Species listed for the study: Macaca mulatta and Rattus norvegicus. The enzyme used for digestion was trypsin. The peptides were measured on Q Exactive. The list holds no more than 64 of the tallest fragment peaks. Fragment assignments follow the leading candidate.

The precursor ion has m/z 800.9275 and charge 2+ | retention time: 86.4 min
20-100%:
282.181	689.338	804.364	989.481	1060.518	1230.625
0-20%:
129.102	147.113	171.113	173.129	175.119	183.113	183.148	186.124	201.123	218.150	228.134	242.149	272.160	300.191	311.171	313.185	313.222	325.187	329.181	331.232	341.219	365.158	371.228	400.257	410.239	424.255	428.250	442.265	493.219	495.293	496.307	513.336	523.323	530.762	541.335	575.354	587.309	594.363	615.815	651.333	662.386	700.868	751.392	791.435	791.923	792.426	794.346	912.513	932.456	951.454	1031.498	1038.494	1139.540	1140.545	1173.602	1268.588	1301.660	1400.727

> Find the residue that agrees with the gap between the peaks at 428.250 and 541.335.
It works out to 113.085, which fits leucine or isoleucine (L/I) (residue mass 113.084).

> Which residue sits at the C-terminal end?
Residue: arginine (R).

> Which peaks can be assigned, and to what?
171.113 (internal VA) | 173.129 (a2) | 175.119 (y1) | 183.113 (b2-18) | 186.124 (internal GK) | 201.123 (b2) | 228.134 (internal VQ) | 242.149 (internal AGL) | 272.160 (internal TVA) | 282.181 (b3-18) | 300.191 (b3) | 313.185 (internal AGLA) | 325.187 (internal PVQ) | 329.181 (internal TVAG) | 341.219 (internal VAGL) | 365.158 (y3) | 371.228 (b4) | 400.257 (a5) | 410.239 (b5-18) | 428.250 (b5) | 493.219 (y4) | 513.336 (a6) | 523.323 (b6-18) | 530.762 (y10^2+) | 541.335 (b6) | 587.309 (y11^2+) | 594.363 (b7-18) | 615.815 (y12^2+) | 651.333 (y13^2+) | 689.338 (y6) | 700.868 (y14^2+) | 751.392 (y15^2+) | 791.923 (parent-18^2+) | 792.426 (parent-18^2+ isotope) | 804.364 (y7) | 912.513 (b10) | 932.456 (y8) | 989.481 (y9) | 1060.518 (y10) | 1173.602 (y11) | 1230.625 (y12) | 1301.660 (y13) | 1400.727 (y14)

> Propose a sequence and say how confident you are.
{"VTVAGLAGKDPVQCSR": "99%"}

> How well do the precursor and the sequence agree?
The error is +0.1 ppm, given a calculated m/z of 800.9274.